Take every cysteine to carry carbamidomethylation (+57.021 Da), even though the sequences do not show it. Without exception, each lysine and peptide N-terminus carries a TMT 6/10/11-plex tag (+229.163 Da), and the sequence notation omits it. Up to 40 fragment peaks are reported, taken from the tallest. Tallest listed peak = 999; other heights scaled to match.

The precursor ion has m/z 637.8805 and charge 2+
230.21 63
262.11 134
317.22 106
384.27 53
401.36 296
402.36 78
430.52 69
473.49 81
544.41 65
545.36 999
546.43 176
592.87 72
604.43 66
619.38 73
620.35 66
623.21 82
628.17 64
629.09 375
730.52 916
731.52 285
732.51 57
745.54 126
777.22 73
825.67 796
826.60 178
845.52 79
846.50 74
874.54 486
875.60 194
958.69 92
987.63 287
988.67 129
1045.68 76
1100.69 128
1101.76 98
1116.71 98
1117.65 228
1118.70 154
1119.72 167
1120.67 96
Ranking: {"SLDSLELLR": "very strong, 99%"}
Modified residues: only the fixed ones
Formula: C53[13C]4H100N13[15N]O18
Monoisotopic mass: 1273.7445 Da
Error: +1.6 ppm
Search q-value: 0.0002
From protein: WYL domain-containing protein (Synpcc7942_2278, Q31KW1)
Residues: 558-566
Measured neutral mass: 1273.746 Da
Fragment assignments: 317.22 is b(1), 384.27 is y(3)-17, 401.36 is y(3), 430.52 is b(2), 545.36 is b(3), 546.43 is b(3) iso1, 604.43 is a(4), 629.09 is precursor-18^2, 730.52 is y(6), 731.52 is y(6) iso1, 745.54 is b(5), 845.52 is y(7), 874.54 is b(6), 875.60 is b(6) iso1, 958.69 is y(8), 987.63 is b(7), 988.67 is b(7) iso1, 1100.69 is b(8), 1101.76 is b(8) iso1

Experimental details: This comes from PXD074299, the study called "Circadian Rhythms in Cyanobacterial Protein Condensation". The sample originates from Synechococcus elongatus PCC 7942 = FACHB-805. Sample conditions: strain: PCC 7942; time: dawn; extract: soluble supernatant fraction. Protease used: trypsin. Spectra were recorded on Orbitrap Fusion Lumos using CID fragmentation. Fragments were measured at unit resolution, so match them within 0.5 m/z.